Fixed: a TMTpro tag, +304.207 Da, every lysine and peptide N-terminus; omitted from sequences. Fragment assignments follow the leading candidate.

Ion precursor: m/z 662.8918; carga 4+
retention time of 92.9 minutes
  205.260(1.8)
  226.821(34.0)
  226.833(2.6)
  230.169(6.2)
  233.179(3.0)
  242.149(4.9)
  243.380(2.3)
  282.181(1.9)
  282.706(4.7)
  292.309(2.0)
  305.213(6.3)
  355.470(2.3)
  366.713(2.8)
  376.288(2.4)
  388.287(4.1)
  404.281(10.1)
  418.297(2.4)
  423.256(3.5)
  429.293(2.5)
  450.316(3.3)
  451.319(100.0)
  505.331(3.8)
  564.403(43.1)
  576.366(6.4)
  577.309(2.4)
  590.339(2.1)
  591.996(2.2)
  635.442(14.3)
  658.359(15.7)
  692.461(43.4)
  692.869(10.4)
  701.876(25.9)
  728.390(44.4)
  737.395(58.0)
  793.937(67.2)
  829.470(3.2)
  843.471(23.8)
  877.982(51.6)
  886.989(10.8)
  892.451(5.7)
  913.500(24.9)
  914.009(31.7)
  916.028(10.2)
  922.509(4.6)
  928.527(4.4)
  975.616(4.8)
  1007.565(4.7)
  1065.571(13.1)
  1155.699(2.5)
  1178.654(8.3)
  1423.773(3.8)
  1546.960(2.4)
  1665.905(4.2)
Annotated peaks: {"y1 +K": 451.319, "y2 +L": 564.403, "y2^2": 282.706, "y3 +A": 635.442, "y4 +G": 692.461, "b1 +V": 404.281, "b2 +T": 505.331, "b3 +A": 576.366, "b8": 1065.571, "b9 +L": 1178.654, "b10^2 +H": 658.359, "b11^2 +S": 701.876, "b12^2 +A": 737.395, "b13^2 +I": 793.937, "b14^2 +V": 843.471, "b15^2 +S": 886.989, "b16^2 +A": 922.509, "b18^2 +IG": 1007.565, "b11-18^2": 692.869, "b12-18^2": 728.390, "b15-18^2": 877.982, "b16-18^2": 913.500, "a1": 376.288, "int(AIG)": 242.149, "intact tag": 305.213, "b16-18^2 13C": 914.009}
First choice: VTASSLSDLHSAIVSAIGALK [high, 99%]
Modified residues: only the fixed ones | Chemical formula: C105[13C]14H204N26[15N]4O36 | Calculated mass: 2647.5406 Da | Error: -0.9 ppm | Intensity explained: 84% | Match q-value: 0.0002 | Source protein: Citrate synthase (citZ, Q6MQB4) | Residues: 202-222 | Taxon: Bdellovibrio bacteriovorus | Measured neutral mass: 2647.538 Da

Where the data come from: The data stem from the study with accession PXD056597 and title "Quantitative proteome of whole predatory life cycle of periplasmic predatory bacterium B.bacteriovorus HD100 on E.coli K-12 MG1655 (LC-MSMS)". Sampled organism(s): Bdellovibrio bacteriovorus HD100. Conditions of this sample: strain: HD100 and K-12 MG1655; material: cell pellet; genotype: wild type; medium: Ca/HEPES buffer. Digestion: trypsin. The spectra were recorded on Orbitrap Fusion Lumos.